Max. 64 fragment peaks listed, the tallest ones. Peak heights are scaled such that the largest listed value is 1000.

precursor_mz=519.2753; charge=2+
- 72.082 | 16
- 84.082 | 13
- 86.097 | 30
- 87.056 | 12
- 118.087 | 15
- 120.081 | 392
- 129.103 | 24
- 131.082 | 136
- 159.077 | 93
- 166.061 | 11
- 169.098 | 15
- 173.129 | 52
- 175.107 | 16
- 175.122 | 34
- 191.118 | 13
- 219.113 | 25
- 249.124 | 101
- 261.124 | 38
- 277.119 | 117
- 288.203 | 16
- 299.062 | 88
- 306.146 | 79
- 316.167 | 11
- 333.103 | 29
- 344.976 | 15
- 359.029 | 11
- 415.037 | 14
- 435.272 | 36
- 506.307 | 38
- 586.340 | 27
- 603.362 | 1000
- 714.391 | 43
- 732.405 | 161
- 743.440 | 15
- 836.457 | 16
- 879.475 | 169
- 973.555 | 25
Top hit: SAFEPAFLR
Assignment confidence: very high, 99%
Calculated monoisotopic mass: 1036.5342 Da | Precursor mass error: +1.8 ppm | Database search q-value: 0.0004 | From protein: Achaete-scute homolog 4 (ASCL4, Q6XD76) | Residues: 67-75 | Organism: Homo sapiens | Measured neutral mass: 1036.536 Da
Fragment ions:
175.122 y1
288.203 y2
435.272 y3
506.307 y4
603.362 y5
732.405 y6
879.475 y7
159.077 b2
306.146 b3
586.340 y5-17
714.391 y6-18
131.082 a2
169.098 int PA
191.118 int AF-28
219.113 int AF
249.124 int FE-28
277.119 int FE
316.167 int PAF
86.097 imm L/I
120.081 imm F

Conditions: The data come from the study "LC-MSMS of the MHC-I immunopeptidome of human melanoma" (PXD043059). This sample is of Homo sapiens origin. Experimental condition: extract: MHC class I immunoprecipitated peptides. No protease digestion was performed before the peptides were measured. Instrument = orbitrap.